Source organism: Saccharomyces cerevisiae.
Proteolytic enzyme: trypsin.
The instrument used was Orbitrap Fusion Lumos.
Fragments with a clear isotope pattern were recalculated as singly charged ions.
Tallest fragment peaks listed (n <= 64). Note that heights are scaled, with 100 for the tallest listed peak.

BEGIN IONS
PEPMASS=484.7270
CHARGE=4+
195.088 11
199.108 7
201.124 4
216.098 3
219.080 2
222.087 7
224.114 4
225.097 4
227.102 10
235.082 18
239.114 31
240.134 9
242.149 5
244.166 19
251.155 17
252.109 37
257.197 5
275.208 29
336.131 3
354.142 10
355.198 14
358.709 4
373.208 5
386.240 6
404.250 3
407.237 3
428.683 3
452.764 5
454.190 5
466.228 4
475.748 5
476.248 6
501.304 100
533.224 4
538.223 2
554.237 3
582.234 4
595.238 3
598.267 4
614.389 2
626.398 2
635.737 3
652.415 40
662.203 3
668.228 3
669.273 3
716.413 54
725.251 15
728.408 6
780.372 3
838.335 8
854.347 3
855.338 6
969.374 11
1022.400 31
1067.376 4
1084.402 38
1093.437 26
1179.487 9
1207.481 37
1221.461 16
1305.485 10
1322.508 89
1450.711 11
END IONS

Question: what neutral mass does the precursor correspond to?
1934.879 Da, calculated as (m/z − 1.00728) × 4.

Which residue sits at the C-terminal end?
That is lysine (K).

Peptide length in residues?
Peptide length = 17 residues.

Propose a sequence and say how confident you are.
1. THDMIGHDDANDIPEKK (0.99)

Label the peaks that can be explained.
275.208 y2+ +KK, 404.250 y3+ +E, 501.304 y4+ +P, 251.155 y4++, 614.389 y5+ +I, 239.114 b2+ +TH, 354.142 b3+ +D, 598.267 b5+ +MI, 454.190 b8++ +GHD, 1022.400 b9+ +D, 1093.437 b10+ +A, 1207.481 b11+ +N, 1322.508 b12+ +D, 257.197 y2-H2O+, 386.240 y3-H2O+, 242.149 y4-H2O++, 336.131 b3-H2O+, 595.238 b11-H2O++, 1305.485 b12-NH3+, 1179.487 a11+, 195.088 internal-GH, 199.108 internal-PE-CO, 227.102 internal-PE, 355.198 internal-PEK

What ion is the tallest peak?
m/z 501.304 is y4+: the last 4 residues (PEKK), charge 1+.

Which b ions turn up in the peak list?
b2, b3, b5, b8, b9, b10, b11 and b12.

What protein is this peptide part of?
Regulator of Ty1 transposition protein 103 (RTT103, Q05543), residues 338 to 354.

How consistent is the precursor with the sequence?
theoretical_mz=484.7271; error=-0.2 ppm.